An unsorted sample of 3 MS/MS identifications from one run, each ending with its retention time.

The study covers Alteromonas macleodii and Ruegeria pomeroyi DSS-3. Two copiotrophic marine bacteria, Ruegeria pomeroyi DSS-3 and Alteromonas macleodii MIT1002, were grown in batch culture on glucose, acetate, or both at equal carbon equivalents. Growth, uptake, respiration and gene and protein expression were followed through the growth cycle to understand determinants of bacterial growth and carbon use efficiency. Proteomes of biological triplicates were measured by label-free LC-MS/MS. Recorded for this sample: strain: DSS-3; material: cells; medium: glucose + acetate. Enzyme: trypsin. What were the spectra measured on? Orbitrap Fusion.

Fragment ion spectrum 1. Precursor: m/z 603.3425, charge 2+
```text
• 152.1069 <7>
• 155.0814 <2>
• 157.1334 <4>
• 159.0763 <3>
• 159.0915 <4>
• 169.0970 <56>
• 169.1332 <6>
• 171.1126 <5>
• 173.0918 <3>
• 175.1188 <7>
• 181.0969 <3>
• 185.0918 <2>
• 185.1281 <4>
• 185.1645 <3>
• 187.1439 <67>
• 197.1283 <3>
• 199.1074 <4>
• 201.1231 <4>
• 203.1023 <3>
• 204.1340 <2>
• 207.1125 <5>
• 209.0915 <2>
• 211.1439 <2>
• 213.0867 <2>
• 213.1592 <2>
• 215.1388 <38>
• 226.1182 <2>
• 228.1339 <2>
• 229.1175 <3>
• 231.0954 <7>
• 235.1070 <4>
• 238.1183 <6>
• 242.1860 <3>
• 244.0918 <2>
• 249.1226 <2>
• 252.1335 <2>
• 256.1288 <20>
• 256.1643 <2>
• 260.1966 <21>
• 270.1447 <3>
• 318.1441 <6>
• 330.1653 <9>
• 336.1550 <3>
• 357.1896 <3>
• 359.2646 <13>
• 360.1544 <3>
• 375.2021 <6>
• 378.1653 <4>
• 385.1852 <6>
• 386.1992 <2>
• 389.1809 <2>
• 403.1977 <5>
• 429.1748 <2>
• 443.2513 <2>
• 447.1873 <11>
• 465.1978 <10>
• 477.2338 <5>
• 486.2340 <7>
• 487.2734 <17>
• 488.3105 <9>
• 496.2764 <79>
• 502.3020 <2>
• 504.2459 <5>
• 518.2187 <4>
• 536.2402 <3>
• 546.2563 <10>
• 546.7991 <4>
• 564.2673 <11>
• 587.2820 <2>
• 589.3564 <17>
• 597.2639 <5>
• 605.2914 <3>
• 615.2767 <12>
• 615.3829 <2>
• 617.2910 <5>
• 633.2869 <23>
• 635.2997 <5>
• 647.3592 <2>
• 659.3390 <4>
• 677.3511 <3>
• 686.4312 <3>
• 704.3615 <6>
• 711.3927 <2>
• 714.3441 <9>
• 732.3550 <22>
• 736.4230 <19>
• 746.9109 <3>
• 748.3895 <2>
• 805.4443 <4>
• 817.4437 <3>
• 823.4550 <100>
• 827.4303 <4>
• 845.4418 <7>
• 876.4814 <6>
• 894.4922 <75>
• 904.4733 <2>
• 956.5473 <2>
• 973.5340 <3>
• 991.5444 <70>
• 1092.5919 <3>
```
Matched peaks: int. AS = 159.0763; int. PA = 169.0970; int. TP-CO = 171.1126; int. TP-H2O = 181.0969; int. VL-CO = 185.1645; a2 = 187.1439; b2-H2O = 197.1283; int. TP = 199.1074; int. EV-CO = 201.1231; int. TE-CO = 203.1023; int. SF-CO = 207.1125; int. TE-H2O = 213.0867; int. VL = 213.1592; b2 = 215.1388; int. EV = 229.1175; int. TE = 231.0954; int. SF = 235.1070; int. PAS-H2O = 238.1183; y2-H2O = 242.1860; int. FT = 249.1226; int. TPA-H2O = 252.1335; int. PAS = 256.1288; y2 = 260.1966; int. TPA = 270.1447; int. SFT-H2O = 318.1441; int. TEV = 330.1653; int. SFT = 336.1550; y3 = 359.2646; int. FTE-H2O = 360.1544; int. FTE = 378.1653; int. PASF = 403.1977; int. TEVL = 443.2513; int. SFTE = 465.1978; int. FTEV = 477.2338; y9-H2O^2 = 487.2734; y4 = 488.3105; y9^2 = 496.2764; int. PASFT = 504.2459; y10^2 = 546.7991; y5 = 589.3564; int. PASFTE = 633.2869; y6 = 736.4230; y7-H2O = 805.4443; y7 = 823.4550; y8-H2O = 876.4814; y8 = 894.4922; y9-H2O = 973.5340; y9 = 991.5444; y10 = 1092.5919
Proposed peptide: ITPASFTEVLK (prob. 99%)
Retention time: 96.9 min

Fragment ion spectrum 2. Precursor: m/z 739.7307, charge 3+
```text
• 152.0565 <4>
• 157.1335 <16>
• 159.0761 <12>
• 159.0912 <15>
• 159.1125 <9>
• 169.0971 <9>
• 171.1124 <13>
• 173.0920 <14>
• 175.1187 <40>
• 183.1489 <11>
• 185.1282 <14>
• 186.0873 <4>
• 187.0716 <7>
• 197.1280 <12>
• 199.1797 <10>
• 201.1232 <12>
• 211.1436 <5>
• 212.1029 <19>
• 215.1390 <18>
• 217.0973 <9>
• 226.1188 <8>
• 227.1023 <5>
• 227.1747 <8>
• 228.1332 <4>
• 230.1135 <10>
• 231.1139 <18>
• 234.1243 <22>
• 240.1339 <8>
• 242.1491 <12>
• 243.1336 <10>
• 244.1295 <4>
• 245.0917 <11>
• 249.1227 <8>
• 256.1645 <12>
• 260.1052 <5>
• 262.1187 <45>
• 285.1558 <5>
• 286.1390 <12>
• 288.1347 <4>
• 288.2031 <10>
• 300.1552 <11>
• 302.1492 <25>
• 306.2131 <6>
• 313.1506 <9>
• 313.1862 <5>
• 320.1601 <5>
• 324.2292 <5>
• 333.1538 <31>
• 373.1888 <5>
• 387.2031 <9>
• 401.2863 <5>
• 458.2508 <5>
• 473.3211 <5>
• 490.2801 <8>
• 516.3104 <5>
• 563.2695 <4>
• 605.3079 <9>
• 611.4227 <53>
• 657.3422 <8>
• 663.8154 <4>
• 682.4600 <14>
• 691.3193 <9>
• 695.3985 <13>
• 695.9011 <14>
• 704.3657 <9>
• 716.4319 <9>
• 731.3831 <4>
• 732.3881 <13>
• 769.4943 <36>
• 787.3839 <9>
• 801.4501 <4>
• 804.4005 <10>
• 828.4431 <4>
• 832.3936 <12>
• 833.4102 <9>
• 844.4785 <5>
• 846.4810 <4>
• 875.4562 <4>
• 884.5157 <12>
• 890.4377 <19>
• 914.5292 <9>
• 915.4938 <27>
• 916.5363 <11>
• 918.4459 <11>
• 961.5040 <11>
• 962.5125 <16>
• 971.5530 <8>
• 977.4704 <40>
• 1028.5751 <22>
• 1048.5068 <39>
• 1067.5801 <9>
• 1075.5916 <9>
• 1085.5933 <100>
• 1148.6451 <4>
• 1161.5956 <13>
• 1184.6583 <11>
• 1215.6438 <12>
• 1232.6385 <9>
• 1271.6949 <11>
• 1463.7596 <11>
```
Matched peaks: y1 = 175.1187; int. AAS-H2O = 212.1029; int. SVG-H2O = 226.1188; int. AAS = 230.1135; a2 = 234.1243; int. AGL = 242.1491; int. SVG = 244.1295; b2-NH3 = 245.0917; int. LAA = 256.1645; int. MAG = 260.1052; b2 = 262.1187; int. NAV = 285.1558; y2 = 288.2031; y5^2 = 306.2131; int. AGLA = 313.1862; int. PLL = 324.2292; b3 = 333.1538; int. AVMA = 373.1888; y3 = 401.2863; b5 = 563.2695; y5 = 611.4227; y6 = 682.4600; b7 = 691.3193; y7 = 769.4943; b8-NH3 = 787.3839; b8 = 804.4005; b9 = 875.4562; y8 = 884.5157; y9 = 971.5530; y10 = 1028.5751; y11-H2O = 1067.5801; y11 = 1085.5933; y12 = 1184.6583; y13 = 1271.6949
Proposed peptide: FNAVMAGLAASVGGSDSAPLLLR (prob. 99%)
Retention time: 135.1 min

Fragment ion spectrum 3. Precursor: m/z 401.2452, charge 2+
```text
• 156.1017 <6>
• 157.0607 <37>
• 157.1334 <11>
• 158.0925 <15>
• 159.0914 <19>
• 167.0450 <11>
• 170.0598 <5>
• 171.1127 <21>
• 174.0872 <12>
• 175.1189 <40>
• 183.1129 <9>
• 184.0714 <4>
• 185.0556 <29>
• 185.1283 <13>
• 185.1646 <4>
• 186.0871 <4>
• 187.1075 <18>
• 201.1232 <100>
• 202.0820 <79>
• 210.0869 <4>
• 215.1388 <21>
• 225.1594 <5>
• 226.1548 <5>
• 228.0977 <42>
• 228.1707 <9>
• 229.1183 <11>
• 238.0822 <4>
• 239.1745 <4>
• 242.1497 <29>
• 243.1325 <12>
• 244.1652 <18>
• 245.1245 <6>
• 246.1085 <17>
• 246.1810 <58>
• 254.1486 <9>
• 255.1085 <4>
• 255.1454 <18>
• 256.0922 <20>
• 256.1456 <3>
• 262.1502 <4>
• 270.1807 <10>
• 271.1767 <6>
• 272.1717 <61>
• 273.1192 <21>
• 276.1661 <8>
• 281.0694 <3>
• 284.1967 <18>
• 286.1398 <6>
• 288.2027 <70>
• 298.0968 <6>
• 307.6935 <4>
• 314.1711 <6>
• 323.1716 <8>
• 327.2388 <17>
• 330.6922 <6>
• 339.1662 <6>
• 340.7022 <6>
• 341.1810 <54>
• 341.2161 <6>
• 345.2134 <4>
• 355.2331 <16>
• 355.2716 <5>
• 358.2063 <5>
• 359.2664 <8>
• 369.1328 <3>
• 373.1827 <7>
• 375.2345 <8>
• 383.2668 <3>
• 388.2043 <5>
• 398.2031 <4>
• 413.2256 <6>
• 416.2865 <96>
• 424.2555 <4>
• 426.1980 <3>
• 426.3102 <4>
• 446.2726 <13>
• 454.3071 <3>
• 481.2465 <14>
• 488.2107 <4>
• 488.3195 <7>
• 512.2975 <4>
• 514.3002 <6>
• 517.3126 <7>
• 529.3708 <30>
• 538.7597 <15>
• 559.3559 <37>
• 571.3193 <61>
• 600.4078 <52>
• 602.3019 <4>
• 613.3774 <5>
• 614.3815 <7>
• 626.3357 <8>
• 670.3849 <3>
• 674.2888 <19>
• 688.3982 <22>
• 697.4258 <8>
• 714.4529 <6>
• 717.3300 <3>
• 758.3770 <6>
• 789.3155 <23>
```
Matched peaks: a2 = 174.0872; b2-H2O = 184.0714; b2-NH3 = 185.0556; b2 = 202.0820; y2-H2O = 228.1707; int. ALG = 242.1497; a3 = 245.1245; y2 = 246.1810; b3-H2O = 255.1085; b3-NH3 = 256.0922; int. GLV = 270.1807; b3 = 273.1192; int. LGL = 284.1967; int. ALGL = 355.2331; y3 = 359.2664; int. LGLV = 383.2668; y4 = 416.2865; b5-NH3 = 426.1980; y5 = 529.3708; y6 = 600.4078; y7-NH3 = 697.4258; y7 = 714.4529
Proposed peptide: SNALGLVK (prob. 99%)
Likely co-fragmented peptide: DGLAALSR (2+), giving y1 = 175.1189; y2 = 262.1502; b3 = 286.1398; y3 = 375.2345; y4 = 446.2726; y5 = 517.3126
Retention time: 56.0 min